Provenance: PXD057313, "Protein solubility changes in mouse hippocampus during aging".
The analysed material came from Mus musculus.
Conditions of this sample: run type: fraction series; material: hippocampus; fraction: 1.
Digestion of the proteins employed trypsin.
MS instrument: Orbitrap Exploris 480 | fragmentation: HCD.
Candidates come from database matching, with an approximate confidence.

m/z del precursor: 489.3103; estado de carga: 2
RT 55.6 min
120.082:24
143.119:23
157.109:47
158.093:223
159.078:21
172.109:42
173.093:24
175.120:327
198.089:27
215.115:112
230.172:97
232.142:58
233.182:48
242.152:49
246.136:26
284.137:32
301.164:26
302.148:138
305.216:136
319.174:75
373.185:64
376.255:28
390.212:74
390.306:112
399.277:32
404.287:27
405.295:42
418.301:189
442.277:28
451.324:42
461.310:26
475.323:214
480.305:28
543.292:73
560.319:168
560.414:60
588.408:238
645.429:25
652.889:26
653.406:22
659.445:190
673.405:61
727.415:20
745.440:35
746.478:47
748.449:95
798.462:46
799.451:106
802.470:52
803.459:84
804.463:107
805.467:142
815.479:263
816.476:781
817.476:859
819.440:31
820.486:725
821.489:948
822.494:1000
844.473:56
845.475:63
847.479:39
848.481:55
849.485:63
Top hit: [+304.2071]-LGIASGR, favoured or [+304.2071]-LGLASGR, outside chance
Neutral mass: 976.606 Da
Assignments, assuming the first: 175.120 = y1, 232.142 = y2, 319.174 = y3, 390.212 = y4, 560.319 = y6, 418.301 = b1, 475.323 = b2, 588.408 = b3, 659.445 = b4, 746.478 = b5, 157.109 = y1-H2O, 158.093 = y1-NH3, 215.115 = y2-NH3, 301.164 = y3-H2O, 302.148 = y3-NH3, 373.185 = y4-NH3, 543.292 = y6-NH3, 390.306 = a1, 560.414 = a3, 480.305 = precursor-H2O++, 242.152 = int(GIA), 305.216 = whole tag